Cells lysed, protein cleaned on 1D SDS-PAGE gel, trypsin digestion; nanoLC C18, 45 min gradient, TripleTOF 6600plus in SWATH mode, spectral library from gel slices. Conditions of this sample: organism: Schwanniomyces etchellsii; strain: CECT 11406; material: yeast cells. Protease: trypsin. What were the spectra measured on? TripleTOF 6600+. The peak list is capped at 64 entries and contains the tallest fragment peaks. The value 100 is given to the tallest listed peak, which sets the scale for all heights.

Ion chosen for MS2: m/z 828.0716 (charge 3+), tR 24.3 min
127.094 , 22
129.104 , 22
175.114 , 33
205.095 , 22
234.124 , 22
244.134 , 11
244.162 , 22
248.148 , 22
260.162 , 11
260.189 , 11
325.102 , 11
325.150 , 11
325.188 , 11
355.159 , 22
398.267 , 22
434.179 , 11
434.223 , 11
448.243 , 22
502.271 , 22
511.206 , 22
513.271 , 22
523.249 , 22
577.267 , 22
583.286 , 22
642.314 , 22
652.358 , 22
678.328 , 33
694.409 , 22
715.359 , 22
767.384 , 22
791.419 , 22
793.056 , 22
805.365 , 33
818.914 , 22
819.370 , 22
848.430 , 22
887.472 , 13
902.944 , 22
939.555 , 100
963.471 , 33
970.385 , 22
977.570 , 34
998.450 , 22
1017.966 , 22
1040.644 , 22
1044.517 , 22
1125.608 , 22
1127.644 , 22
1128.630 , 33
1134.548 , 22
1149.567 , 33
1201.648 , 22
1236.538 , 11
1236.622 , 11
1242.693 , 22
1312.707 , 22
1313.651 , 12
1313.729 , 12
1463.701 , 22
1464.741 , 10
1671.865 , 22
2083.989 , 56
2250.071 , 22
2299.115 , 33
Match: SPTINEYTLDKVVENTTNNSSR (prob. 90%)
Elemental formula: C103H168N30O41 | Error: -2.2 ppm | Backbone bonds with an ion: 9 of 21 | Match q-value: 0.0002 | Precursor neutral mass: 2481.193 Da | Order taken from the database: S1-P2, T3-I4, T8-L9, K11-T16, N18-R22
Assignments:
b5 513.271
y5 577.267
b6 642.314
y6 678.328
b7 805.365
b16++ 902.944
b10 1134.548
y20++ 1149.567
y13 1463.701
y18 2083.989